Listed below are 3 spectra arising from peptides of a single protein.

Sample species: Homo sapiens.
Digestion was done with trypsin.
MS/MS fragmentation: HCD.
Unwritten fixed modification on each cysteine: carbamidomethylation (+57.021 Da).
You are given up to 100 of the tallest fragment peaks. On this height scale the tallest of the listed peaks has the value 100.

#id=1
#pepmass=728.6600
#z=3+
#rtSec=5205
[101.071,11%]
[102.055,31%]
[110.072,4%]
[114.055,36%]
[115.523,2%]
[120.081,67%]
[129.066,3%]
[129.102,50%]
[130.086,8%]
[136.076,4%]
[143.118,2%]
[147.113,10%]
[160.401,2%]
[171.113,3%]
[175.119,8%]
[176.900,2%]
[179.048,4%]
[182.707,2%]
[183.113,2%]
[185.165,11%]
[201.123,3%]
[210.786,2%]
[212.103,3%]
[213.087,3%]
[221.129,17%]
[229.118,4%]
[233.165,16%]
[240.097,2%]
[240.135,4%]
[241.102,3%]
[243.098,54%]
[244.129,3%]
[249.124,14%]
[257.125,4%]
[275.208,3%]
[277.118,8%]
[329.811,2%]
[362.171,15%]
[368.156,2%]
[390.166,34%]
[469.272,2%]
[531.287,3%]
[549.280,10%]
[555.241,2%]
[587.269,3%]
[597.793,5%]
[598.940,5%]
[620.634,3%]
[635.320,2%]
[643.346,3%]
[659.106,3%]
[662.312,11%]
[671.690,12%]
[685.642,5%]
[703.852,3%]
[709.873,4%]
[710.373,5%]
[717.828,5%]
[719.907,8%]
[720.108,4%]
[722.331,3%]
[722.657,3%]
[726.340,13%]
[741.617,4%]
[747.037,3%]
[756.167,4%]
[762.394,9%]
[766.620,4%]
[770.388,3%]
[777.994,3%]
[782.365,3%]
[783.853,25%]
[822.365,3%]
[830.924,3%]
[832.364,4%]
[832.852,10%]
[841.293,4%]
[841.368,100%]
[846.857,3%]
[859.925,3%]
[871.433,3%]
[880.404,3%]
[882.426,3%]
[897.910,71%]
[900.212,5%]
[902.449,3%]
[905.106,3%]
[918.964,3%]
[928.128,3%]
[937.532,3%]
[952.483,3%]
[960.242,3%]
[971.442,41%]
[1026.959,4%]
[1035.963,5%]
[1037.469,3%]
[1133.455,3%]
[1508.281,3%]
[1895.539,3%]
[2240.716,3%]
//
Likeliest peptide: (+42.01)-AEFLDDQETRLCDNCKK - 99%
Ions assigned: y1 (147.11), y2 (275.21), y4 (549.28), y9 2+ (597.79), y10 2+ (662.31), y11 2+ (726.34), y12 2+ (783.85), y13 2+ (841.37), y14 2+ (897.91), y14 3+ (598.94), y15 2+ (971.44), y16 2+ (1035.96), b1 (114.06), b2 (243.10), b3 (390.17), y1-H2O (129.10), y1-NH3 (130.09), y11-NH3 2+ (717.83), y13-H2O 2+ (832.36), y13-NH3 2+ (832.85), y16-H2O 2+ (1026.96), a3 (362.17), precursor-H2O 3+ (722.66), LD-CO internal (201.12), LD internal (229.12), EF-CO internal (249.12), EF internal (277.12), immonium Q (101.07), immonium E (102.06), immonium F (120.08)

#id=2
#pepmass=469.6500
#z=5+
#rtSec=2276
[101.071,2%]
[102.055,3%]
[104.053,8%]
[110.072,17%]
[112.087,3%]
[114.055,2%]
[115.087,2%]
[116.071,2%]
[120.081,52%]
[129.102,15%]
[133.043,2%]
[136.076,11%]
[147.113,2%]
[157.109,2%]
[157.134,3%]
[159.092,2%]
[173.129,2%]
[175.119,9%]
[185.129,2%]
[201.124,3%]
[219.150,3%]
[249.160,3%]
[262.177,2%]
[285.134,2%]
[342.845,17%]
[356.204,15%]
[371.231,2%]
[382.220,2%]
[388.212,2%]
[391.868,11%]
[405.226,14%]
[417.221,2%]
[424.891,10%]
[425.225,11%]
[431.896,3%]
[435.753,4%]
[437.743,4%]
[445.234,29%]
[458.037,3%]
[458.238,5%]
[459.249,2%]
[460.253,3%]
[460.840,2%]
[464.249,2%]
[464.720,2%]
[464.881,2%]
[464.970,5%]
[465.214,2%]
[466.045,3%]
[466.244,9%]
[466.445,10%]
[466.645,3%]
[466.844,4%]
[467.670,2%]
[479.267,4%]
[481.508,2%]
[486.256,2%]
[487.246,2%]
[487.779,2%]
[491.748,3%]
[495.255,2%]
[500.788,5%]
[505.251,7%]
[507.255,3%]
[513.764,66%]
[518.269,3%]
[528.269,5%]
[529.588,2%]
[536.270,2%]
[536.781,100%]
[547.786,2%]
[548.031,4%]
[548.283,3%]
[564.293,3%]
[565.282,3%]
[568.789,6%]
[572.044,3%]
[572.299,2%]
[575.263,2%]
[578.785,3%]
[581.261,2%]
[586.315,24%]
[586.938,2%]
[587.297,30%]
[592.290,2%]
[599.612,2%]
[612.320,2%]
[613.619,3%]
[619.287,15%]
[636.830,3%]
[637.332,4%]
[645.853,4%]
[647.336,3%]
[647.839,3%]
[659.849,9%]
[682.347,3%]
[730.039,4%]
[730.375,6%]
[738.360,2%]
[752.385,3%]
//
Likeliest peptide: RPLRAFESDVFHNRTTNQR - 90%
Ions assigned: y1 (175.12), y3 (417.22), y4 (518.27), y6 2+ (388.21), y7 2+ (445.23), y8 2+ (513.76), y8 3+ (342.85), y9 2+ (587.30), y9 3+ (391.87), y10 2+ (636.83), y10 3+ (424.89), y18 3+ (730.04), b4 2+ (262.18), b6 2+ (371.23), b7 2+ (435.75), b8 2+ (479.27), b9 2+ (536.78), b10 2+ (586.32), b11 2+ (659.85), y1-H2O (157.11), y8-NH3 2+ (505.25), y9-NH3 2+ (578.79), b9-NH3 2+ (528.27), precursor-H2O 5+ (466.05), precursor-NH3 5+ (466.24), FH internal (285.13), immonium Q (101.07), immonium E (102.06), immonium H (110.07), immonium R-NH3 (112.09), immonium F (120.08), y10 3+ isotope (425.23), precursor-NH3 5+ isotope (466.45), precursor-NH3 5+ 2nd isotope (466.65), precursor-NH3 5+ 3rd isotope (466.84), y10 2+ isotope (637.33), y18 3+ isotope (730.38)

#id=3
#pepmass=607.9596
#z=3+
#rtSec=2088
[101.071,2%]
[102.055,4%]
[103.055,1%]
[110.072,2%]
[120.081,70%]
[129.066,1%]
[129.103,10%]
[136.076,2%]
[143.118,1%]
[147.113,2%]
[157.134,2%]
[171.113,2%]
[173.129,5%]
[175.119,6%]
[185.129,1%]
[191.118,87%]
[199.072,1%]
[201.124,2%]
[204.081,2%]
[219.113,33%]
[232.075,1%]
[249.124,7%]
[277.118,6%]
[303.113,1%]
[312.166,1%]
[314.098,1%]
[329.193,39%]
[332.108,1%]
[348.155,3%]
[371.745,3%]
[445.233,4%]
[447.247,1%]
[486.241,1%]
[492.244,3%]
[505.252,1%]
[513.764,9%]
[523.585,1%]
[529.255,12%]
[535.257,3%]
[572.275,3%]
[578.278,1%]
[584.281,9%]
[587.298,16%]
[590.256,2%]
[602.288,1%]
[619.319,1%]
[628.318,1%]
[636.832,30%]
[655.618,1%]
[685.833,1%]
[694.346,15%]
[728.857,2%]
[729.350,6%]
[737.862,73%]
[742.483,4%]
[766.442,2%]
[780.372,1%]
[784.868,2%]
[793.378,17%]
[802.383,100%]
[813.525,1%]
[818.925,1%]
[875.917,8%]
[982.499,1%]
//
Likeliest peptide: AFESDVFHNRTTNQR - 99%
Ions assigned: y1 (175.12), y5 (619.32), y7 2+ (445.23), y8 2+ (513.76), y9 2+ (587.30), y10 2+ (636.83), y11 2+ (694.35), y12 2+ (737.86), y12 3+ (492.24), y13 2+ (802.38), y13 3+ (535.26), y14 2+ (875.92), y14 3+ (584.28), b2 (219.11), b3 (348.16), b10 2+ (602.29), y8-NH3 2+ (505.25), y10-NH3 2+ (628.32), y11-NH3 2+ (685.83), y12-H2O 2+ (728.86), y12-NH3 2+ (729.35), y13-H2O 2+ (793.38), a2 (191.12), FE-CO internal (249.12), FE internal (277.12), ESD-H2O internal (314.10), ESD internal (332.11), immonium Q (101.07), immonium E (102.06), immonium H (110.07), immonium F (120.08)

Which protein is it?
TRAF-type zinc finger domain-containing protein 1 (TRAFD1, O14545).

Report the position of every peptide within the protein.
AEFLDDQETRLCDNCKK (2-18), RPLRAFESDVFHNRTTNQR (184-202), AFESDVFHNRTTNQR (188-202).

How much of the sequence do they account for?
Residues covered: 36; residues in the protein: 582; coverage: 6%.